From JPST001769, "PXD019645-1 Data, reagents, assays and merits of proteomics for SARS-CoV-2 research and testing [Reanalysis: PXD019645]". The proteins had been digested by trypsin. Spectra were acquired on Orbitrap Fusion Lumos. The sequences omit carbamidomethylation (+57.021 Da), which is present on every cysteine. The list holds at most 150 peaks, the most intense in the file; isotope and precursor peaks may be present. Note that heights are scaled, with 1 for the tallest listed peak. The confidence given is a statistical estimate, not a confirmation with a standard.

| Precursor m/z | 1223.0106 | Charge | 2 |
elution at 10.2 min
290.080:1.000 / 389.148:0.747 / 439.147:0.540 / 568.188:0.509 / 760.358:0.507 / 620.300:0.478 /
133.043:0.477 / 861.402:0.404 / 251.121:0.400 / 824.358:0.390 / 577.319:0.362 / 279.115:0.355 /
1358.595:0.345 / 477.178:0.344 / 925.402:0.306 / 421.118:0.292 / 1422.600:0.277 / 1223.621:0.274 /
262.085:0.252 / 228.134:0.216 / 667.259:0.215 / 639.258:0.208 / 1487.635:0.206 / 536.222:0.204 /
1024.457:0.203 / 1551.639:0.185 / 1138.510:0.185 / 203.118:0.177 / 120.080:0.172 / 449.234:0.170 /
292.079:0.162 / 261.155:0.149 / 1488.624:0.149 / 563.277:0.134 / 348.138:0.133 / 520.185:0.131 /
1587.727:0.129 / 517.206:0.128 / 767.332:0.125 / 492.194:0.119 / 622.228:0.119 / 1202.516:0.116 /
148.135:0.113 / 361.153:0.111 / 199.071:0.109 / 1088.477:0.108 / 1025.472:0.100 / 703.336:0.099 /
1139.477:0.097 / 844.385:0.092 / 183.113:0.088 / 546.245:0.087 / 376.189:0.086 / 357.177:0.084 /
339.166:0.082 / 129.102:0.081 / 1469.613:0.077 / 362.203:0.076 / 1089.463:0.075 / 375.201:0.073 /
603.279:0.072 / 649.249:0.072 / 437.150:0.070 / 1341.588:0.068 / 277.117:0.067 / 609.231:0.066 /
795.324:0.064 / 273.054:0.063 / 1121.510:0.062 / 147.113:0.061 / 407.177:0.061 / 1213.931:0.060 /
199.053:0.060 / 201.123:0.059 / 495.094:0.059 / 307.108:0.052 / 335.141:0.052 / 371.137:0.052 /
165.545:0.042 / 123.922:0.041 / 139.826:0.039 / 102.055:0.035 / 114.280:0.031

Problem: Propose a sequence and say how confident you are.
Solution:
1. FMCEVQVEGYNYTGM(ox)GNSTNK | almost certain, 99%

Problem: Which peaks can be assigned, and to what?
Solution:
m/z 389.148: int. CEV
m/z 439.147: b3
m/z 568.188: b4
m/z 760.358: y8-CH4SO
m/z 620.300: y6
m/z 133.043: C(cam) immonium
m/z 861.402: y9-CH4SO
m/z 251.121: a2
m/z 824.358: y8
m/z 279.115: b2
m/z 1358.595: y13-CH4SO
m/z 925.402: y9
m/z 421.118: int. MCE
m/z 1422.600: y13
m/z 262.085: int. GM(ox)G
m/z 667.259: b5
m/z 1487.635: y14-CH4SO
m/z 536.222: y10-NH3(2+)
m/z 1551.639: y14
m/z 1138.510: y11-CH4SO
m/z 120.080: F immonium
m/z 449.234: y4
m/z 261.155: y2
m/z 563.277: y5
m/z 517.206: int. CEVQ
m/z 767.332: y7
m/z 1202.516: y11
m/z 1088.477: y10
m/z 703.336: y7-CH4SO
m/z 546.245: y5-NH3
m/z 357.177: int. EVQ
m/z 339.166: int. EVQ-H2O
m/z 129.102: y1-H2O
m/z 362.203: y3
m/z 603.279: y6-NH3
m/z 649.249: b5-H2O
m/z 795.324: b6
m/z 147.113: y1
m/z 371.137: int. CEV-H2O
m/z 102.055: E immonium